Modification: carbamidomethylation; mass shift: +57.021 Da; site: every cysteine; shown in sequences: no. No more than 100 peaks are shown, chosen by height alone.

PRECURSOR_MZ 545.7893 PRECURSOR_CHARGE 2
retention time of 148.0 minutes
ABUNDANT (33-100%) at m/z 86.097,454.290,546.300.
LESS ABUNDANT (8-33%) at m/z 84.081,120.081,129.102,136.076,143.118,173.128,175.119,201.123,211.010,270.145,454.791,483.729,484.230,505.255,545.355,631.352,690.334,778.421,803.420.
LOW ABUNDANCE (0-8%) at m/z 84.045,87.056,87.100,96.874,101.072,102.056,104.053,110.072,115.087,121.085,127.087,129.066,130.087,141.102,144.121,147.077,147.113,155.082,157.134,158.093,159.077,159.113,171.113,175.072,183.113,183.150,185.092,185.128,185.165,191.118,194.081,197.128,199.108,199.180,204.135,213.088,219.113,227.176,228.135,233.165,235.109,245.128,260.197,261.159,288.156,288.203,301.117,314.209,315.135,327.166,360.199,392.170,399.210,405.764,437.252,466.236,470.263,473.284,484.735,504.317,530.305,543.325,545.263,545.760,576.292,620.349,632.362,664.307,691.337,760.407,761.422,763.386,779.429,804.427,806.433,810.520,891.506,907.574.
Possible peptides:
  SSLLNALCGR (high)
Error: +3.6 ppm; Matched intensity: 26%; Bond coverage: 7 of 9; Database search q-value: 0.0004
Fragment assignments:
86.097: imm L/I
87.056: imm N
87.100: imm L/I iso1
147.077: a2
158.093: y1-NH3
175.072: b2
175.119: y1
270.145: b3-H2O
288.156: b3
392.170: y3
505.255: y4
576.292: y5
690.334: y6
691.337: y6 iso1
803.420: y7
804.427: y7 iso1
Likely also present: SLIFTGIANR [z=2] - b2 201.123, b3 314.209, y3 360.199, y4 473.284, y5 530.305, y6 631.352, y7 778.421, y8 891.506

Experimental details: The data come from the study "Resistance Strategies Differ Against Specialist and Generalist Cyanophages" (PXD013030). Digestion of the proteins employed trypsin. The spectra come from Q Exactive, and fragmentation was by HCD.